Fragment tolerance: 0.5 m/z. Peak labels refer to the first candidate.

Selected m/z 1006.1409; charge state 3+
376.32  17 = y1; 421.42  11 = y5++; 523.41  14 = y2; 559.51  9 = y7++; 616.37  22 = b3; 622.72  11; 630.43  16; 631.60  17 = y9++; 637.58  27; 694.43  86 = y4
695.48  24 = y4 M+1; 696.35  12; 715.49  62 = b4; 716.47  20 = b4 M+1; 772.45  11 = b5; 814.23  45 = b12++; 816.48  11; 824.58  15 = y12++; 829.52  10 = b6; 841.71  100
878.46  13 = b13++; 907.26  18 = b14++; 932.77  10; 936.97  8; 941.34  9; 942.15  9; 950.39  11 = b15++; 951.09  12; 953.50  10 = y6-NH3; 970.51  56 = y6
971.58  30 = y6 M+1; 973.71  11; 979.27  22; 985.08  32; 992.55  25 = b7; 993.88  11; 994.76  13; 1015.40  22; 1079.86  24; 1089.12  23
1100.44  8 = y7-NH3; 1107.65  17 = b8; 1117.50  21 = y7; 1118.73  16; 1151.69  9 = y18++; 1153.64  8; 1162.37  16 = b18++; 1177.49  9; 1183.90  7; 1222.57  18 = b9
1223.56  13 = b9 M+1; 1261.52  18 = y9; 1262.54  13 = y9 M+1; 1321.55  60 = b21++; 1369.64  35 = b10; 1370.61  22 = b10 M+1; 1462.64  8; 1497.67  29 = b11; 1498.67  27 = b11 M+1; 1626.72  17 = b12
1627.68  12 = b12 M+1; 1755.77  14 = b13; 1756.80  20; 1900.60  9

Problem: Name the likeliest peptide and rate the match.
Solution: (tmt)-IC(cam)IVGGYDDFQEEGSFEFGNM(ox)K(tmt)
Confidence: 0.99
Could also be: -

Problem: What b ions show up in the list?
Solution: b3, b4, b5, b6, b7, b8, b9, b10, b11, b12, b13, b14, b15, b18 and b21.

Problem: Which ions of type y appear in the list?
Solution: y1, y2, y4, y5, y6, y7, y9, y12 and y18.

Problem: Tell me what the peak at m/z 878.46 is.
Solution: Assignment for m/z 878.46: b13++, i.e. the first 13 residues (ICIVGGYDDFQEE), charge 2+.

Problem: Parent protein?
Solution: Fatty acid synthase subunit alpha (FAS2, P19097), residues 1326 to 1347.